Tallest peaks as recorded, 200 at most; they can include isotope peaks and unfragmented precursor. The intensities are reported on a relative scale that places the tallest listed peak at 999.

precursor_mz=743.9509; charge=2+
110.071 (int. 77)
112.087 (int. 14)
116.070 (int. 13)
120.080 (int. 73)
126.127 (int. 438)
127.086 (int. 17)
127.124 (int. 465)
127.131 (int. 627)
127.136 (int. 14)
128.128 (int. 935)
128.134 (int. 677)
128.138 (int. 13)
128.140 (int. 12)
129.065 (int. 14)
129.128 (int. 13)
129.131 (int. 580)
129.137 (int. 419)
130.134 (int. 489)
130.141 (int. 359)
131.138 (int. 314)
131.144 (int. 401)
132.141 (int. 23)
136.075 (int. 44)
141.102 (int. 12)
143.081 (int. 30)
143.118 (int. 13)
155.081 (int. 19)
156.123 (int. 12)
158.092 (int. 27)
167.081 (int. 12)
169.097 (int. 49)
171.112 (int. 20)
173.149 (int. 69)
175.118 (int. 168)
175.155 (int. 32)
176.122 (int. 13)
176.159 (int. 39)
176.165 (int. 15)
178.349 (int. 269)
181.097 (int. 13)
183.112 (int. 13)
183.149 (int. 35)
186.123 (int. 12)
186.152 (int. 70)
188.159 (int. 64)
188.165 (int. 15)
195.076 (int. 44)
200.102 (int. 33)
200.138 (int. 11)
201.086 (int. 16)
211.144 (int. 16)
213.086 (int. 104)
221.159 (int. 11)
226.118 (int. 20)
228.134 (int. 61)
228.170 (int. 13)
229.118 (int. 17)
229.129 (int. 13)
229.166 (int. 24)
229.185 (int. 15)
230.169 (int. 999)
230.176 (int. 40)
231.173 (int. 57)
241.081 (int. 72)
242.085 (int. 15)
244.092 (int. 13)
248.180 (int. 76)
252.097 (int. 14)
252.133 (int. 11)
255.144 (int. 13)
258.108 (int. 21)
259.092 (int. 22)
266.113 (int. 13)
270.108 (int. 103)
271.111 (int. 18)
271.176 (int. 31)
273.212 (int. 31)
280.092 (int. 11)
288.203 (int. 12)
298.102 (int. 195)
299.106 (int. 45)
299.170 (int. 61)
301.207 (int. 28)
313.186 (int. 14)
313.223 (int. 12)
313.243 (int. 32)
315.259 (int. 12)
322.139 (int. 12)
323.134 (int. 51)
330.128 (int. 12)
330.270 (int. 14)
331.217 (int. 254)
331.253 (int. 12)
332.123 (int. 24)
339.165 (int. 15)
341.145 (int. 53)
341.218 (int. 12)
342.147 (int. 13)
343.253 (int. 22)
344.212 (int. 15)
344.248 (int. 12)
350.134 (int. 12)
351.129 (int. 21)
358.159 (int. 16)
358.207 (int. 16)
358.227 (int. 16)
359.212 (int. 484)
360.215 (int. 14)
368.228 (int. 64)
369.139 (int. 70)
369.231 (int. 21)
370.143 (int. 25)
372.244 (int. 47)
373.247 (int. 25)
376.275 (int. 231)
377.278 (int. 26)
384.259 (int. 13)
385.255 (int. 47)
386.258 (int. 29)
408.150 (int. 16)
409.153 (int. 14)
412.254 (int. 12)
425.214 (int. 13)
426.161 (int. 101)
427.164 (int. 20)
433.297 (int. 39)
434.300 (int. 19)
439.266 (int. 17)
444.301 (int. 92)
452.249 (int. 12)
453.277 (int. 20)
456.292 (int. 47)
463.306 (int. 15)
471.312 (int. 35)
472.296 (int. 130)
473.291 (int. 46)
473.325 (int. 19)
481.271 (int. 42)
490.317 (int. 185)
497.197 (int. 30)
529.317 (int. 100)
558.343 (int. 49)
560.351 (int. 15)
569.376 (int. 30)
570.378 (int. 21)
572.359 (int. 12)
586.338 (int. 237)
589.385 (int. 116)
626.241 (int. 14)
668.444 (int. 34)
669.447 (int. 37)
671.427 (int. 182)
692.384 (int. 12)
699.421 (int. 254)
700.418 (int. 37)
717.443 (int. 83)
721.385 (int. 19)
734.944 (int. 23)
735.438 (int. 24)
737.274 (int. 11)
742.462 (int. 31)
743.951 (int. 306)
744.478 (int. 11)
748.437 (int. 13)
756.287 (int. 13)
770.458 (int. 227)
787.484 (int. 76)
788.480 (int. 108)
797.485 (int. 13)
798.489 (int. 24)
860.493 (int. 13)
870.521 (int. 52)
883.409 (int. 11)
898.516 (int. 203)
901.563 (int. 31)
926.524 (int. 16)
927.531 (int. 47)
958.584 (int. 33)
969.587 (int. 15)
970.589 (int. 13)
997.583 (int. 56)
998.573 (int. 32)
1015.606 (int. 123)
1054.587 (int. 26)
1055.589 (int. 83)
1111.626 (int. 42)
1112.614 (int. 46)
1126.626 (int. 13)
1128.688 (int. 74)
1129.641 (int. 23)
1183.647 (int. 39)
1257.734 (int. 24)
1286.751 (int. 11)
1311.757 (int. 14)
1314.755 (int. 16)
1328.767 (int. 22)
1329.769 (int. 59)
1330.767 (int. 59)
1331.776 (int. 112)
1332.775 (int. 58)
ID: [+229.1629]-EIGGLAQVNK[+229.1629], probability 0.99
Modifications: a TMT 6/10/11-plex tag on the N-terminus and a TMT 6/10/11-plex tag on K10
Elemental formula: C60[13C]8H117N15[15N]2O19
Theoretical neutral mass: 1485.8921 Da
Precursor error: -3.2 ppm
Backbone bonds with an ion: 9 of 9
Precursor neutral mass: 1485.887 Da
Ions assigned: 126.127 reporter ion, 127.124 reporter ion, 127.131 reporter ion, 127.136 reporter ion, 128.128 reporter ion, 128.134 reporter ion, 128.138 reporter ion, 128.140 reporter ion, 129.128 reporter ion, 129.131 reporter ion, 129.137 reporter ion, 130.134 reporter ion, 130.141 reporter ion, 131.138 reporter ion, 131.144 reporter ion, 132.141 reporter ion 13C, 228.134 int(IGG), 230.169 cleaved tag, 231.173 cleaved tag 13C, 299.170 int(AQV), 313.186 int(LAQ), 331.217 a1, 341.218 int(IGGL), 359.212 b1, 360.215 b1 13C, 376.275 y1, 377.278 y1 13C, 412.254 int(LAQV), 444.301 a2, 472.296 b2, 473.291 y2-NH3, 490.317 y2, 529.317 b3, 558.343 a4, 572.359 y3-NH3, 586.338 b4, 589.385 y3, 671.427 a5, 699.421 b5, 717.443 y4, 734.944 precursor-H2O++, 735.438 precursor-NH3++, 742.462 a6, 743.951 precursor++, 770.458 b6, 788.480 y5, 870.521 a7, 898.516 b7, 901.563 y6, 958.584 y7, 969.587 a8, 970.589 a8 13C, 997.583 b8, 998.573 y8-NH3, 1015.606 y8, 1111.626 b9, 1128.688 y9

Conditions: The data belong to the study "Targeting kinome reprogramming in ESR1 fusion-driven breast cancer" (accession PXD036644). Organisms in this study: Homo sapiens and Mus musculus. Conditions of this sample: material: patient-derived xenograft tumor; clinical group: ER-positive breast cancer; fraction: 05. The proteins had been digested by trypsin. These are HCD spectra acquired on LTQ Orbitrap.